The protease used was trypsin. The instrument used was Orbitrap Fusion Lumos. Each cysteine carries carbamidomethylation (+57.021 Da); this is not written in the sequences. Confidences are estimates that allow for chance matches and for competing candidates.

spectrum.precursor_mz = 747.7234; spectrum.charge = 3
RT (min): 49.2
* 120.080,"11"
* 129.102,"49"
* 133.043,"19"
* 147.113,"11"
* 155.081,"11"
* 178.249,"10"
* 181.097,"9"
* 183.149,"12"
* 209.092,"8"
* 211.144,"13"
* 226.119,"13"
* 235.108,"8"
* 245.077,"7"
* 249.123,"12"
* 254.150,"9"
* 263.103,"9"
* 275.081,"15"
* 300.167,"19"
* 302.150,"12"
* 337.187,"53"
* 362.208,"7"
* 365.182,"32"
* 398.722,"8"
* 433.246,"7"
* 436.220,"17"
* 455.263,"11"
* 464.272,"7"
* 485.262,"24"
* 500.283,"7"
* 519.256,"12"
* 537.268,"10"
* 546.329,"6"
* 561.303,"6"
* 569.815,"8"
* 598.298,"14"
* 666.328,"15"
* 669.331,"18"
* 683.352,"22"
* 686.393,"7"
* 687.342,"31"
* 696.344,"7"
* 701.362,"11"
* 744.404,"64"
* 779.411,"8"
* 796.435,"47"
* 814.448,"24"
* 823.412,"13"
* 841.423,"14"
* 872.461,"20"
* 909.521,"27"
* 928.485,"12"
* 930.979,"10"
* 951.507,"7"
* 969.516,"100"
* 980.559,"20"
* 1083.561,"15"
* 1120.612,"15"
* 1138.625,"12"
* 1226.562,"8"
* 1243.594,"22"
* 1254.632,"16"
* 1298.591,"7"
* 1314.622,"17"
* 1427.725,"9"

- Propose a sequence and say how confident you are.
  QPGVATFILACNPGAPFSLH[Oxidation]K (strong)

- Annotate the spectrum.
  - y9, 969.516
- y6, 744.404
- y1-H2O, 129.102
- b8-H2O, 796.435
- b4-NH3, 365.182
- b9-H2O, 909.521
- y9++, 485.262
- b8, 814.448
- y11, 1243.594
- b7-H2O, 683.352
- b10-H2O, 980.559
- y8, 872.461
- imm C(cam), 133.043
- y2, 300.167
- b5-NH3, 436.220
- y12, 1314.622
- b12-H2O, 1254.632
- internal CN, 275.081
- y10, 1083.561
- internal PFSLH[Oxidation], 598.298
- b2, 226.119
- internal TF, 249.123
- imm F, 120.080
- b7, 701.362
- internal PG, 155.081
- y1, 147.113
- b6-NH3, 537.268
- internal PGV, 254.150
- y11-NH3, 1226.562
- internal FS, 235.108
- b2-NH3, 209.092
- internal TFI, 362.208
- internal ATFI, 433.246
- y4, 500.283
- y9-H2O, 951.507

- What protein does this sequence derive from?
  BACON domain-containing protein (PIOMA14_I_1839, A0A0S3ULN6), residues 199 to 219; number of other genes with the same peptide: 13.

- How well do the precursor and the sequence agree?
  Calculated m/z: 747.7210; error: +3.2 ppm.